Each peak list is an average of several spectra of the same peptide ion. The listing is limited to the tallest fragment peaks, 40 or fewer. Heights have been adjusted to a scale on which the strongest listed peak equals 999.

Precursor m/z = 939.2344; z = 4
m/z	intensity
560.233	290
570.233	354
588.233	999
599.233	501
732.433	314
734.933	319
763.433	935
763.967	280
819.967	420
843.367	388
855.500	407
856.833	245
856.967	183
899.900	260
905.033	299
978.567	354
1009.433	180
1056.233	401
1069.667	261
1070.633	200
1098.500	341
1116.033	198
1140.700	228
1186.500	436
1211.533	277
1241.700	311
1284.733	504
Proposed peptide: MDGGAGVPGSGDNAPTTEALFVALGAGVTALSHPLLYVK (prob. 0.90)
Modified residues: none | Elemental formula: C167H265N43O53S | Intensity explained: 68% | Bond coverage: 12 of 38 | Residues the ladder does not order: M1-V7, P8-A14, P15-E18, A19-L20, A26-V28, L31-K39
Assignments:
570.23	b7-H2O
588.23	b7
734.93	y14++
763.43	y15++
819.97	y16++
855.50	y17++
856.83	y25+++
905.03	y18++
978.57	y19++
1056.23	y32+++
1069.67	y9
1070.63	y21++
1140.70	y10
1186.50	b14
1241.70	y11
1284.73	y25++

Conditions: Biological source: Rattus norvegicus. The fragments were produced by CID.